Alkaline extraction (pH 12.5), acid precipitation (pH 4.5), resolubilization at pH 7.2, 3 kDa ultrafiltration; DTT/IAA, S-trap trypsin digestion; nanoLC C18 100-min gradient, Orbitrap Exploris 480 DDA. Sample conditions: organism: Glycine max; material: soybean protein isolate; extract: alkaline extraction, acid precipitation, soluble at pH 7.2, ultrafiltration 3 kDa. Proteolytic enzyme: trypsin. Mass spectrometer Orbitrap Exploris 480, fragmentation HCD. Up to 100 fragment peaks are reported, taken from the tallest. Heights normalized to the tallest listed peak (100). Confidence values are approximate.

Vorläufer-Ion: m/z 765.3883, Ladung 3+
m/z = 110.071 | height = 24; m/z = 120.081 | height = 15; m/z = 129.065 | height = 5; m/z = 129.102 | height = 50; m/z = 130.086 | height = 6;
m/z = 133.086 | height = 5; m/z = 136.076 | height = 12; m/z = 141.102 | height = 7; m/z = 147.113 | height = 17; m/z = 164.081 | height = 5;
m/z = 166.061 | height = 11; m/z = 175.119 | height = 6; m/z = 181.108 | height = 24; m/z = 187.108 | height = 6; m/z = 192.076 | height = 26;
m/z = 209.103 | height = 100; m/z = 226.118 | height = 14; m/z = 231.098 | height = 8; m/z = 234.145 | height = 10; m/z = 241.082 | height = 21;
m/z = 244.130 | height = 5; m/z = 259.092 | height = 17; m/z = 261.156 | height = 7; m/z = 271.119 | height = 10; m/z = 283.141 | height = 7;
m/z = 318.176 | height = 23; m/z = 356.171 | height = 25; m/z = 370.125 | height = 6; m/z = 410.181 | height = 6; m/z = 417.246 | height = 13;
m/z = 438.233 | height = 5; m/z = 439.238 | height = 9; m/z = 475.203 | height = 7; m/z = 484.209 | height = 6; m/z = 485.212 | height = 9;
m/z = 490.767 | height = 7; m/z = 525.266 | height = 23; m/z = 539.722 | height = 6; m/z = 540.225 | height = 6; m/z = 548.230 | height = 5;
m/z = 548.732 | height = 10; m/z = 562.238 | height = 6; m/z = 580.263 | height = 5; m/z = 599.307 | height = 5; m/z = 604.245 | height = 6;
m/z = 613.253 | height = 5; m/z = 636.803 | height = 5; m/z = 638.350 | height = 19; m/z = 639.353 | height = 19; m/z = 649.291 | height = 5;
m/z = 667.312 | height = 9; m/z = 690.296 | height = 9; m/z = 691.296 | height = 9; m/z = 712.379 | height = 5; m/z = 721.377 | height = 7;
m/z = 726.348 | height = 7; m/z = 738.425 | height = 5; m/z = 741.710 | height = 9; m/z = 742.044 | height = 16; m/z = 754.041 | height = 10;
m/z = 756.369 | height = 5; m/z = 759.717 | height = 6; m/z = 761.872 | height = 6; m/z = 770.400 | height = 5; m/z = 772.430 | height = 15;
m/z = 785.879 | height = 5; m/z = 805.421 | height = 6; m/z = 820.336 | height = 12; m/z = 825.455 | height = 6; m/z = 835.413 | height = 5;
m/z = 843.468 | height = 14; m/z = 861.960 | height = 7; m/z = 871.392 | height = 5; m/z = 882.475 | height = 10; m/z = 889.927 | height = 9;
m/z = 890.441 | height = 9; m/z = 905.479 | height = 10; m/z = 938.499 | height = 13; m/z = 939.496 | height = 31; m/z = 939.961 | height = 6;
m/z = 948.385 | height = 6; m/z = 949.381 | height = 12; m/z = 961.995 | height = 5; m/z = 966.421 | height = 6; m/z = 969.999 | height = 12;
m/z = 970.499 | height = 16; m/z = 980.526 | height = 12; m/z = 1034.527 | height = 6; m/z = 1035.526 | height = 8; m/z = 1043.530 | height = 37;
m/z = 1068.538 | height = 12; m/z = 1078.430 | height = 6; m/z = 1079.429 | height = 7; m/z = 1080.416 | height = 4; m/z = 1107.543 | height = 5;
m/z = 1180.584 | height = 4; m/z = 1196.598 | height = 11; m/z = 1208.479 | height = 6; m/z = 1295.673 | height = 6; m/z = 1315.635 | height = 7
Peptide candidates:
* AHFESLADKVTDHAAANVVGNK	secure, 99%
Calculated monoisotopic mass: 2293.1451 Da
Precursor mass error: -0.9 ppm
Share of listed intensity explained: 50%
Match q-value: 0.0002
Precursor neutral mass: 2293.143 Da
Cleavage: one end was not made by the enzyme
Ions assigned:
imm(H) 110.071
imm(F) 120.081
y1-H2O 129.102
y1-NH3 130.086
y1 147.113
a2 181.108
b2 209.103
y2-NH3 244.130
y2 261.156
y3 318.176
b3 356.171
y4 417.246
b4 485.212
y10(2+) 490.767
b6-H2O 667.312
y14(2+) 712.379
b13(2+) 726.348
y21(3+) 741.710
y21(3+)+i 742.044
b7 756.369
prec-NH3(3+) 759.717
b14(2+) 761.872
y8 772.430
y16(2+) 805.421
y9 843.468
y17(2+) 861.960
b8 871.392
b17(2+) 889.927
y18(2+) 905.479
y19(2+) 969.999
y19(2+)+i 970.499
y10 980.526
y20-H2O(2+) 1034.527
y20(2+) 1043.530
y12 1196.598
y13 1295.673